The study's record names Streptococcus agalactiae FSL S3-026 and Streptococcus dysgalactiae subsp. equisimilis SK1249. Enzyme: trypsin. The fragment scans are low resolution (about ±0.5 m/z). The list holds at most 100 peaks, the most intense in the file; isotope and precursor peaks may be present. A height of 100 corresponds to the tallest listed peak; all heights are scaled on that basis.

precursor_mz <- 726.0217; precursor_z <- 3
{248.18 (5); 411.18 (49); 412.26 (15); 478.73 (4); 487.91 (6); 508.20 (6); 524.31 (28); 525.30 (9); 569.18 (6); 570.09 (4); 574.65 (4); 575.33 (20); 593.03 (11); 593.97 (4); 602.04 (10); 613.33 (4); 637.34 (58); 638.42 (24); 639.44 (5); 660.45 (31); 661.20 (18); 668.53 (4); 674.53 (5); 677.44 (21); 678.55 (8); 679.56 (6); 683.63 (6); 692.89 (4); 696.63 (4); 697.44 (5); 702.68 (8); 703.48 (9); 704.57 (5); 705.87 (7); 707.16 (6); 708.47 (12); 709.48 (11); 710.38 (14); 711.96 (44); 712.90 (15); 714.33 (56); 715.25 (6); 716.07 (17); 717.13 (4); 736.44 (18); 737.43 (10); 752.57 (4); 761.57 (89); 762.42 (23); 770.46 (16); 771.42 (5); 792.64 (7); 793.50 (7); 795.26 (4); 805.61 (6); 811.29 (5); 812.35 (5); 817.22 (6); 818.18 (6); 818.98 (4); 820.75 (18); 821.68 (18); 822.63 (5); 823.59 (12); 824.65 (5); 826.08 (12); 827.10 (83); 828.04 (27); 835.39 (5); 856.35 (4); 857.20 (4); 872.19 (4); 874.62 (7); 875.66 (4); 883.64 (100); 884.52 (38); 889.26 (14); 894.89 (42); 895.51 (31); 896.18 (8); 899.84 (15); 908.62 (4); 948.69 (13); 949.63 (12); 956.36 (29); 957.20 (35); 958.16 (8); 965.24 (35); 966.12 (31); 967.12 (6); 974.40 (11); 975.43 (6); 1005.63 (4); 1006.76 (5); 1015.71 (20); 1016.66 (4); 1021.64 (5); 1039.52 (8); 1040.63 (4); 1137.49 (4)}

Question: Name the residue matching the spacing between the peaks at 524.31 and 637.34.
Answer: A residue mass of 113.08, that of leucine or isoleucine (L/I), matches the observed gap of 113.03.

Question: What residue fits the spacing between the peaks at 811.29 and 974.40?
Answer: Observed difference: 163.11. Matching residue: tyrosine (Y). Residue mass: 163.06.

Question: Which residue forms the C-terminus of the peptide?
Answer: K, that is, lysine.

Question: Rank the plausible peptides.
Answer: {"VFNFSDTYYDTSVILYTK": "very strong, 99%"}

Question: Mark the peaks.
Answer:
883.64	b15^2+
761.57	b13-18^2+
827.10	b14^2+
637.34	y5
411.18	y3
711.96	b12-18^2+
965.24	b16^2+ or y16^2+
524.31	y4
638.42	y5 iso1
677.44	b11^2+
1015.71	b17^2+
736.44	y6
770.46	b13^2+
412.26	y3 iso1
710.38	b6
823.59	y7
593.03	y10-18^2+
974.40	b8
602.04	y10^2+
737.43	y6 iso1
525.30	y4 iso1
1039.52	y9
508.20	b4
975.43	b8 iso1
824.65	y7 iso1
811.29	b7
248.18	y2
1040.63	y9 iso1
908.62	y15^2+
1137.49	b9

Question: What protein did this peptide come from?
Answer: GlnP (glnP, Q93T28, Streptococcus agalactiae), residues 102 to 119 (other genes whose proteins hold it: 3).

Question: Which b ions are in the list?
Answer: b4, b6, b7, b8, b9, b11, b13, b14, b15 and b17.

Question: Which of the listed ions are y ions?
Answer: y2, y3, y4, y5, y6, y7, y9, y10 and y15.

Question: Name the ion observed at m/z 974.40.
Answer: The peak at m/z 974.40 is assigned to b8, which represents the first 8 residues (VFNFSDTY), charge 1+.